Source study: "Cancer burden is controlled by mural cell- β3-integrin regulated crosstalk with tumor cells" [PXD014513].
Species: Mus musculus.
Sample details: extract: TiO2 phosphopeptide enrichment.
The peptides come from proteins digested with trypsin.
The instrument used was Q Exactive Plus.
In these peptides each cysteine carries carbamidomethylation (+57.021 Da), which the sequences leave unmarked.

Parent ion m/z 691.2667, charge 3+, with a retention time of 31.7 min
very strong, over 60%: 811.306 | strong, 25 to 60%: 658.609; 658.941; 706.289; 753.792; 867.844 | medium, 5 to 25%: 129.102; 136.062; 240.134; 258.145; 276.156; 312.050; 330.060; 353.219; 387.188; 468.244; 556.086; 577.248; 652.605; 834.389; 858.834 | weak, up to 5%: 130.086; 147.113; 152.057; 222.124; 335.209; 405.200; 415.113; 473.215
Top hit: [Gln->pyro-Glu]-QKIDS[Phospho]DDDEEKEGDEEK [high]
Modifications: cyclisation to pyroglutamate on the N-terminus and phosphorylation on S5 | Formula: C79H123N20O43P | Cleavages seen: 9 of 16 | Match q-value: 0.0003 | Taxon: Mus musculus
Matched peaks: 129.10 [y1-H2O]; 130.09 [y1-NH3]; 147.11 [y1]; 222.12 [b2-H2O]; 240.13 [b2]; 258.15 [y2-H2O]; 276.16 [y2]; 335.21 [b3-H2O]; 353.22 [b3]; 387.19 [y3-H2O]; 405.20 [y3]; 468.24 [b4]; 473.22 [y8-H2O^2+]; 577.25 [y5]; 658.61 [precursor-H3PO4^3+]; 658.94 [precursor-H3PO4^3+ iso1]; 706.29 [y6]; 753.79 [y13-H3PO4^2+]; 811.31 [y14-H3PO4^2+]; 834.39 [y7]; 867.84 [y15-H3PO4^2+]